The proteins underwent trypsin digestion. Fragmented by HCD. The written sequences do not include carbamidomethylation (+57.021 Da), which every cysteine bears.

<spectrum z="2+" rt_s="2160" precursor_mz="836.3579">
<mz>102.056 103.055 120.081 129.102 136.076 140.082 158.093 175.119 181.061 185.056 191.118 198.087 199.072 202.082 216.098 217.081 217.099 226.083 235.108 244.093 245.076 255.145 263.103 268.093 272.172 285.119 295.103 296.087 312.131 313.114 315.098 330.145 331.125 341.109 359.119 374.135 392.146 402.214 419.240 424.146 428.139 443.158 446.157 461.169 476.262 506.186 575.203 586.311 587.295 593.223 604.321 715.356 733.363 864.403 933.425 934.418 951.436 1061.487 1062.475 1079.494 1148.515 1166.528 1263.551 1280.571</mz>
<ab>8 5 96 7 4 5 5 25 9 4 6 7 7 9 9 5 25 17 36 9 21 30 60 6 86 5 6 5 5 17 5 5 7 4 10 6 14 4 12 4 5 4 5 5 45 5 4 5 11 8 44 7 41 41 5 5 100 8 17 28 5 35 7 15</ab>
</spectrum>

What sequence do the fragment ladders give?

Precursor m/z 836.3579, charge 2+, neutral mass 1670.701 Da.

Starting from water plus a proton (19.018), the y series reads from the C-terminus:
y1 175.119: +156.101 = R
y2 272.172: +97.053 = P
y3 419.240: +147.068 = F
y4 476.262: +57.022 = G
y5 604.321: +128.059 = Q
y6 733.363: +129.042 = E
y7 864.403: +131.040 = M
y8 951.436: +87.033 = S
y9 1079.494: +128.058 = Q
y10 1166.528: +87.034 = S
y11 1280.571: +114.043 = N
MH+ exceeds the last y ion by 391.14, corresponding to unidentified residues

b ladder, starting at 1.007 for a proton, read from the N-terminus:
b2 263.103: +262.096 = a gap that may be D + F, or M + M (this step gives no order)
b3 392.146: +129.043 = E
b4 506.186: +114.040 = N
b5 593.223: +87.037 = S

Partial sequence: {262.096}ENSQSMEQGFPR.

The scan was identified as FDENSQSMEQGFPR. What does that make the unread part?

Gap 262.096 -> FD (262.095)
Its calculated mass is 1670.699 Da, and the precursor gives 1670.701.

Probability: 99%
Annotated peaks: y8 at 951.436, imm F at 120.081, y2 at 272.172, b2 at 263.103, y4 at 476.262, y5 at 604.321, y7 at 864.403, y6 at 733.363, a2 at 235.108, y10 at 1166.528, y2-NH3 at 255.145, y9 at 1079.494, y1 at 175.119, int(DE) at 245.076, y9-NH3 at 1062.475, int(EN-H2O) at 226.083, int(ENS-H2O) at 313.114, y11 at 1280.571, b3 at 392.146, y3 at 419.240, y5-NH3 at 587.295, int(DEN) at 359.119, int(EN) at 244.093, int(SQ) at 216.098, int(NS) at 202.082, b5 at 593.223, imm E at 102.056, y9-H2O at 1061.487, int(SQ-H2O) at 198.087, y11-NH3 at 1263.551, y6-H2O at 715.356, int(ENS) at 331.125, b3-H2O at 374.135, y8-NH3 at 934.418, b4 at 506.186, int(DE-CO) at 217.081, y10-H2O at 1148.515, y8-H2O at 933.425, y1-NH3 at 158.093, y3-NH3 at 402.214, int(DEN-H2O) at 341.109